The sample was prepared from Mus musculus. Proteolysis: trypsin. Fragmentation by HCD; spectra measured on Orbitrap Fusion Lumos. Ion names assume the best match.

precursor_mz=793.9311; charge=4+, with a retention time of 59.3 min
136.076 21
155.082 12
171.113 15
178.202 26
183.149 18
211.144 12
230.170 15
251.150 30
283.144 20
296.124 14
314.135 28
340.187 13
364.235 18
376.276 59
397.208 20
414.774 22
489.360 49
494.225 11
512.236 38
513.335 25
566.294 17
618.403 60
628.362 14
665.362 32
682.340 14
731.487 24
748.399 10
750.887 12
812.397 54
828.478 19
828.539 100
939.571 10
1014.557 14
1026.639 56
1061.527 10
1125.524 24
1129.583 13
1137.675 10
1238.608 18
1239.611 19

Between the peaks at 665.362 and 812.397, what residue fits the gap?
Measured gap 147.035 versus residue mass 147.035: a match to methionine (M) with oxidation.

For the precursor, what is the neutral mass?
With 1.00728 as the proton mass, (m/z − 1.00728) × 4 = 3171.695 Da.

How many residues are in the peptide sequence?
The peptide has 27 residues.

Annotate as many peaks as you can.
* 376.276 = y1 +K(tmt)
* 489.360 = y2 +L
* 618.403 = y3 +E
* 731.487 = y4 +L
* 828.539 = y5 +P
* 414.774 = y5++
* 1026.639 = y7 +PT
* 251.150 = b2 +IH
* 364.235 = b3 +I
* 566.294 = b5 +SD
* 665.362 = b6 +V
* 812.397 = b7 +M(ox)
* 1125.524 = b10 +PTD
* 1238.608 = b11 +L
* 1137.675 = y8-NH3
* 748.399 = b7-CH4SO
* 1061.527 = b10-CH4SO
* 155.082 = internal PG
* 171.113 = internal GL
* 183.149 = internal LP-CO
* 211.144 = internal LP
* 296.124 = internal PTD-H2O
* 314.135 = internal PTD
* 340.187 = internal PLE
* 397.208 = internal PGLE
* 512.236 = internal PGLED
* 230.170 = tag ion
* 1239.611 = b11 isotope

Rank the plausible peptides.
IHISDVM(ox)PTDLPGLEDLGVQPTPLELK(tmt) (prob. 99%)

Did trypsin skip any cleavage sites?
Missed sites: 0.

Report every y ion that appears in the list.
y1, y2, y3, y4, y5 and y7.

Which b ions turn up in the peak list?
b2, b3, b5, b6, b7, b10 and b11.

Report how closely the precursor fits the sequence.
By calculation the m/z is 793.9308, which means an error of +0.4 ppm.